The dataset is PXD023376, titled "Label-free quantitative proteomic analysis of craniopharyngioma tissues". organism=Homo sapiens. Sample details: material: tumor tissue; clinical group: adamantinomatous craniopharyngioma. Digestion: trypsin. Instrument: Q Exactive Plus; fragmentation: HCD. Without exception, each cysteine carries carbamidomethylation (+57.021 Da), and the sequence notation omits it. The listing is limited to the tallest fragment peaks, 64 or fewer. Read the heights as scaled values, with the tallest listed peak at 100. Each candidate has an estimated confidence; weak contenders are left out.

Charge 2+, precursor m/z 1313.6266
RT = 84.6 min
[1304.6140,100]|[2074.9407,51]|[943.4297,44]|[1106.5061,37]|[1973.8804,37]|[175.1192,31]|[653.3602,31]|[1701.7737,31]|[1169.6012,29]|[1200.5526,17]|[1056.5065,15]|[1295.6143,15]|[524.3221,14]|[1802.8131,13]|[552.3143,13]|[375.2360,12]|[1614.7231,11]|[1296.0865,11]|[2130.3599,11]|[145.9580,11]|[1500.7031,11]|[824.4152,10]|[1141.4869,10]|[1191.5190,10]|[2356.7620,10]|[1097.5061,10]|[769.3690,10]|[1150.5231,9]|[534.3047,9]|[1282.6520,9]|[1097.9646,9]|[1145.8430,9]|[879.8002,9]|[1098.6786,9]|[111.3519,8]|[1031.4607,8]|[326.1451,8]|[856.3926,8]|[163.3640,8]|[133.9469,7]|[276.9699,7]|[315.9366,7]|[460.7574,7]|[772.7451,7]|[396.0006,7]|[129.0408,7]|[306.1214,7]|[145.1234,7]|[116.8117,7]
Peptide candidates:
1. LLTSHTGNTSNSEDILSSACYTVR: confident
Molecular formula: C108H176N32O42S
Calculated mass: 2625.2341 Da
Error: +1.7 ppm
Share of listed intensity explained: 74%
Protein's organism: Homo sapiens
Observed mass: 2625.239 Da
Residues the ladder does not order: T3-S4, G7-N8, S12-D14, A19-Y21, T22-V23
Ions assigned:
175.1192	y1
326.1451	internal-TSH
375.2360	y3
524.3221	a5
534.3047	b5-H2O
552.3143	b5
653.3602	b6
769.3690	y6
824.4152	b8
856.3926	y7
943.4297	y8
1056.5065	y9
1097.5061	y20-H2O(2+)
1106.5061	y20(2+)
1141.4869	y21-NH3(2+)
1169.6012	y10
1191.5190	y22-H2O(2+)
1200.5526	y22(2+)
1304.6140	precursor-H2O(2+)
1500.7031	y13
1614.7231	y14
1701.7737	y15
1802.8131	y16
1973.8804	y18
2074.9407	y19